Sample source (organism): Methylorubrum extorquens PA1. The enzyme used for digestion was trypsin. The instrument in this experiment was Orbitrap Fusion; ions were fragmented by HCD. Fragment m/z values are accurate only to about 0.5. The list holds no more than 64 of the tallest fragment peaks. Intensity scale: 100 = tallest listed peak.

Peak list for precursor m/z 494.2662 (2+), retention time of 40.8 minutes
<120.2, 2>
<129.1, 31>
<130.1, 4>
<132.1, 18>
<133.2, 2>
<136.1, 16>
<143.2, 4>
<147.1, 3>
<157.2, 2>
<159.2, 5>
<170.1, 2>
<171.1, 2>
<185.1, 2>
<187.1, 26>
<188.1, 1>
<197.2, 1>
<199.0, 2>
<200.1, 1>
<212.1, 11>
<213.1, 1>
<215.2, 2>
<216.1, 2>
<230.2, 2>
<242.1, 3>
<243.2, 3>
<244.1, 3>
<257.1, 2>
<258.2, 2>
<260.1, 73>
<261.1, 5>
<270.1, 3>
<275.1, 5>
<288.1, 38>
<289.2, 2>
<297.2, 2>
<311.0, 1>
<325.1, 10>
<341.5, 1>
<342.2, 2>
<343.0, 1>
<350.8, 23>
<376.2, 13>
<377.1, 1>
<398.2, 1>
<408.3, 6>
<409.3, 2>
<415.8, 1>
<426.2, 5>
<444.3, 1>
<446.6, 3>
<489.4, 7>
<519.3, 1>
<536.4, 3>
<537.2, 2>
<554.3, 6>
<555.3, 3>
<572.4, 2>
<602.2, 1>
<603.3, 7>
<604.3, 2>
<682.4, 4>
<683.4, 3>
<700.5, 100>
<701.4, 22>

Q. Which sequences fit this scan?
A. TWPNITQK (prob. 99%)

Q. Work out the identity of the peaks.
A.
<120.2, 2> unknown
<129.1, 31> y1-H2O
<130.1, 4> unknown
<132.1, 18> unknown
<133.2, 2> unknown
<136.1, 16> unknown
<143.2, 4> unknown
<147.1, 3> y1
<157.2, 2> unknown
<159.2, 5> Imm-W
<170.1, 2> unknown
<171.1, 2> unknown
<185.1, 2> unknown
<187.1, 26> unknown
<188.1, 1> unknown
<197.2, 1> unknown
<199.0, 2> unknown
<200.1, 1> unknown
<212.1, 11> unknown
<213.1, 1> unknown
<215.2, 2> unknown
<216.1, 2> unknown
<230.2, 2> unknown
<242.1, 3> unknown
<243.2, 3> unknown
<244.1, 3> unknown
<257.1, 2> y2-H2O
<258.2, 2> y2-NH3
<260.1, 73> a2
<261.1, 5> unknown
<270.1, 3> b2-H2O
<275.1, 5> y2
<288.1, 38> b2
<289.2, 2> unknown
<297.2, 2> unknown
<311.0, 1> unknown
<325.1, 10> unknown
<341.5, 1> unknown
<342.2, 2> unknown
<343.0, 1> unknown
<350.8, 23> y6(2+)
<376.2, 13> y3
<377.1, 1> y3 13C
<398.2, 1> unknown
<408.3, 6> unknown
<409.3, 2> unknown
<415.8, 1> unknown
<426.2, 5> unknown
<444.3, 1> unknown
<446.6, 3> unknown
<489.4, 7> y4
<519.3, 1> unknown
<536.4, 3> unknown
<537.2, 2> unknown
<554.3, 6> unknown
<555.3, 3> unknown
<572.4, 2> unknown
<602.2, 1> unknown
<603.3, 7> y5
<604.3, 2> y5 13C
<682.4, 4> y6-H2O
<683.4, 3> unknown
<700.5, 100> y6
<701.4, 22> y6 13C

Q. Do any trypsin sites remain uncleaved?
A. Zero missed sites.

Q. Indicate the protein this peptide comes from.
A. Ferredoxin (KEC54_21880, A0AAX3WCB5), residues 76 to 83; number of other genes with the same peptide: 2.

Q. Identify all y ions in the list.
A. y1, y2, y3, y4, y5 and y6.